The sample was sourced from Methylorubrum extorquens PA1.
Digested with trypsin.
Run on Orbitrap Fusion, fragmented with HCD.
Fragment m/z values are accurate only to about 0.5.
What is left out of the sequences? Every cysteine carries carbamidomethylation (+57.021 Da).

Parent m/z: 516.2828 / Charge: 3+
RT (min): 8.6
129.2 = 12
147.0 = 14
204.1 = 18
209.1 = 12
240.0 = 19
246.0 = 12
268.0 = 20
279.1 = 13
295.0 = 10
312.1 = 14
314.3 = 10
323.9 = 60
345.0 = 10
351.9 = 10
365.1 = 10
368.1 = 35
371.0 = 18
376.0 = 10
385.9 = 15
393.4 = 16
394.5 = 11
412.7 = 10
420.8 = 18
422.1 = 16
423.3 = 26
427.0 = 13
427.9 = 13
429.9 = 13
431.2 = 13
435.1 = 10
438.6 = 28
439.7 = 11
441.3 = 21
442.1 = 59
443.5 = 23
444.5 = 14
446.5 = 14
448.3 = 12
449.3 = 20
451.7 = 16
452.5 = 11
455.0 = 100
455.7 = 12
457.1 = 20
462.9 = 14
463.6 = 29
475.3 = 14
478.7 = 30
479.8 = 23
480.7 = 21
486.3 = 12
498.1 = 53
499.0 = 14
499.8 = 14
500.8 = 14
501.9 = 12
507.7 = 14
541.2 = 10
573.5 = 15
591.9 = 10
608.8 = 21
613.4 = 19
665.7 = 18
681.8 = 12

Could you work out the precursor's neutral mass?
It comes to 1545.827 Da, via (m/z − 1.00728) × 3.

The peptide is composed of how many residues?
Residues: 14.

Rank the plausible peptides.
LAHATKHNDVELAK (prob. 98%)

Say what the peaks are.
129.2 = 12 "?"
147.0 = 14 "y1"
204.1 = 18 "?"
209.1 = 12 "?"
240.0 = 19 "?"
246.0 = 12 "?"
268.0 = 20 "?"
279.1 = 13 "?"
295.0 = 10 "?"
312.1 = 14 "?"
314.3 = 10 "?"
323.9 = 60 "?"
345.0 = 10 "?"
351.9 = 10 "?"
365.1 = 10 "?"
368.1 = 35 "?"
371.0 = 18 "?"
376.0 = 10 "?"
385.9 = 15 "?"
393.4 = 16 "?"
394.5 = 11 "?"
412.7 = 10 "?"
420.8 = 18 "?"
422.1 = 16 "?"
423.3 = 26 "?"
427.0 = 13 "?"
427.9 = 13 "?"
429.9 = 13 "?"
431.2 = 13 "?"
435.1 = 10 "?"
438.6 = 28 "?"
439.7 = 11 "?"
441.3 = 21 "?"
442.1 = 59 "?"
443.5 = 23 "?"
444.5 = 14 "?"
446.5 = 14 "?"
448.3 = 12 "?"
449.3 = 20 "?"
451.7 = 16 "?"
452.5 = 11 "?"
455.0 = 100 "?"
455.7 = 12 "?"
457.1 = 20 "?"
462.9 = 14 "?"
463.6 = 29 "?"
475.3 = 14 "?"
478.7 = 30 "?"
479.8 = 23 "?"
480.7 = 21 "?"
486.3 = 12 "?"
498.1 = 53 "?"
499.0 = 14 "?"
499.8 = 14 "?"
500.8 = 14 "?"
501.9 = 12 "?"
507.7 = 14 "?"
541.2 = 10 "?"
573.5 = 15 "?"
591.9 = 10 "?"
608.8 = 21 "b11^2"
613.4 = 19 "y11^2"
665.7 = 18 "?"
681.8 = 12 "y12^2"